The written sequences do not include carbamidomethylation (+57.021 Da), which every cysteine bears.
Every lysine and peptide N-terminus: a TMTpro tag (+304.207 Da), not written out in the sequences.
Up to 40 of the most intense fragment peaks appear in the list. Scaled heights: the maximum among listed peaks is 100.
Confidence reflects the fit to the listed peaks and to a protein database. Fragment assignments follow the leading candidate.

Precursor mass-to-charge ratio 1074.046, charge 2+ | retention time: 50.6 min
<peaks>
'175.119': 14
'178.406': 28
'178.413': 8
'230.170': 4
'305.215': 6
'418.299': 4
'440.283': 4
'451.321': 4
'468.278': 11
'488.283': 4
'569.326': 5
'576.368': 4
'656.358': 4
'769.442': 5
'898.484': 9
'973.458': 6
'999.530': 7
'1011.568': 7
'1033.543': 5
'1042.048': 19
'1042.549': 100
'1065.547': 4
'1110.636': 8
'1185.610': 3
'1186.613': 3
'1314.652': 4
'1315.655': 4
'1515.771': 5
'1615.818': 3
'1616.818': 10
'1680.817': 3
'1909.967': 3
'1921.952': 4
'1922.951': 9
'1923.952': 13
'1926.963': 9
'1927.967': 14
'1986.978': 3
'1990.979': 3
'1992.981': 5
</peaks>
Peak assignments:
- 175.119: y1
- 488.283: y4
- 468.278: b1
- 569.326: b2
- 656.358: b3
- 769.442: b4
- 898.484: b5
- 1011.568: b6
- 1110.636: b7
- 973.458: y9-CH4SO
- 1185.610: y11-CH4SO
- 1314.652: y12-CH4SO
- 1615.818: y15-CH4SO
- 440.283: a1
- 1042.048: prec-CH4SO^2
- 305.215: whole tag
- 1186.613: y11-CH4SO iso1
- 1315.655: y12-CH4SO iso1
Likeliest peptide: YTSIELVGEM[+15.9949]SEVVDR
Probability correct: 0.99
PTMs: oxidation on M10
Explained intensity: 33%
Protein match: Transportin-3 (TNPO3, Q9Y5L0)
Protein positions: 479-494
Protein's organism: Homo sapiens
Order not fixed by the main ion series: G8-E12, V13-D15

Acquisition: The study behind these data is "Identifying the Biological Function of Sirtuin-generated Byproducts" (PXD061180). Source organism: Homo sapiens. The sample: strain: HCT116; material: cell lysate; extract: soluble fraction after 48-58 °C heat gradient; multiplexed treatments: water control, O-acetyl-ADP-ribose, ADP-ribose, nicotinamide, NAD, AMP (1 mM each). Protease: trypsin. Spectra were acquired by HCD fragmentation; the instrument was Orbitrap Fusion Lumos.